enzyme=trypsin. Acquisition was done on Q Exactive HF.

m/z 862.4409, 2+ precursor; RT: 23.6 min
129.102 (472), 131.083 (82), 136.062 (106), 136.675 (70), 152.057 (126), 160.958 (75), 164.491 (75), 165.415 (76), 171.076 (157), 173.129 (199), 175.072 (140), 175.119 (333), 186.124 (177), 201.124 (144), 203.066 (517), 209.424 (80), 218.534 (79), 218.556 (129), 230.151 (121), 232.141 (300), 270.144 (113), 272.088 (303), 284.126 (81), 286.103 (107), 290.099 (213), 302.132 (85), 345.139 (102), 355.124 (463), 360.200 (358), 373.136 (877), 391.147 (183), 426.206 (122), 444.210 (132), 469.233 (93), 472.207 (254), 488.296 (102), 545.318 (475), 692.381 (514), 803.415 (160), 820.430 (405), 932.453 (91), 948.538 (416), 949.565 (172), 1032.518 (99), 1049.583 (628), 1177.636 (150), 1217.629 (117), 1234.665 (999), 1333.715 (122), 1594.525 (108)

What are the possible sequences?
SDSTVGQTKQFGKGQR [99%]

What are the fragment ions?
1234.67 y11
373.14 b4-H2O
1049.58 y9
203.07 b2
692.38 y6
545.32 y5
948.54 y8
820.43 y7
360.20 y3
175.12 y1
272.09 b3-H2O
472.21 b5-H2O
290.10 b3
173.13 internal TV-CO
391.15 b4
186.12 internal GK
803.42 y7-NH3
1177.64 y10
201.12 internal TV
175.07 a2
444.21 b9-NH3++
1333.72 y12
230.15 internal TK
1217.63 y11-NH3
488.30 y4

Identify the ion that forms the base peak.
The peak at m/z 1234.665 comes from y11, that is, the last 11 residues (GQTKQFGKGQR), charge 1+.

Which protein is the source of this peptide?
60S ribosomal protein eL6 (An08g03430, A0A254TNR8, Aspergillus niger), residues 2 to 17 (not unique: other genes encoding it, 5).

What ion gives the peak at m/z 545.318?
mz=545.318; ion=y5; description=the last 5 residues (GKGQR), charge 1+

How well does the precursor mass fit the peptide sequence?
Against the calculated m/z of 862.4397, the error is +1.4 ppm.